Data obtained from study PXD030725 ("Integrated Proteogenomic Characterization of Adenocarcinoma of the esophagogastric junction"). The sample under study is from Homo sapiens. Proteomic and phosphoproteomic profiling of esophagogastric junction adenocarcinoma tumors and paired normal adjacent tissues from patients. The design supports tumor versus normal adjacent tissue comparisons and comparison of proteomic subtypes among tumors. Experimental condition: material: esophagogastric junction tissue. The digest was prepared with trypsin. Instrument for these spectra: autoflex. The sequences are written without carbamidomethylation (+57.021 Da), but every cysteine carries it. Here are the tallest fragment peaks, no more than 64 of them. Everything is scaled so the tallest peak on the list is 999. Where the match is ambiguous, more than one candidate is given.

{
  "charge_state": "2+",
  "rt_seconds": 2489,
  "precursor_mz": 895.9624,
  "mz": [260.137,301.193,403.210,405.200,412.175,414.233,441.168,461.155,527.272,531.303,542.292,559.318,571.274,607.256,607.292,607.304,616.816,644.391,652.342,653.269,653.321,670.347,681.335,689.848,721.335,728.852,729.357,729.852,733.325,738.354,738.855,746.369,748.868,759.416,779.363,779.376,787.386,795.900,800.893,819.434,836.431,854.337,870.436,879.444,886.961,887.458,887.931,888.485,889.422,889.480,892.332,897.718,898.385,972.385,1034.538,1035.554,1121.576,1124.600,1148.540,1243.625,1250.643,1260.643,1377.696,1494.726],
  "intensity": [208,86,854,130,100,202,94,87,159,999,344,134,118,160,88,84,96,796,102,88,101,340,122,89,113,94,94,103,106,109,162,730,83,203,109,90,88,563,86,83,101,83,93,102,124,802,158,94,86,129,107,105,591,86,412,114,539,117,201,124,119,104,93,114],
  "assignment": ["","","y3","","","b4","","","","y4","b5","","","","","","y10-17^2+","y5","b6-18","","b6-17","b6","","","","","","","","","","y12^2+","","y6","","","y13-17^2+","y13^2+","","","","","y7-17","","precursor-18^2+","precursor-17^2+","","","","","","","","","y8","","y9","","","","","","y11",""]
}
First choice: SLVNQQSFQDIKPMR (prob. 99%)
Modified residues: none
Elemental formula: C77H127N23O24S
Theoretical neutral mass: 1789.9145 Da
Bonds covered: 10 of 14
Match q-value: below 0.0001
Termini: one end was not made by the enzyme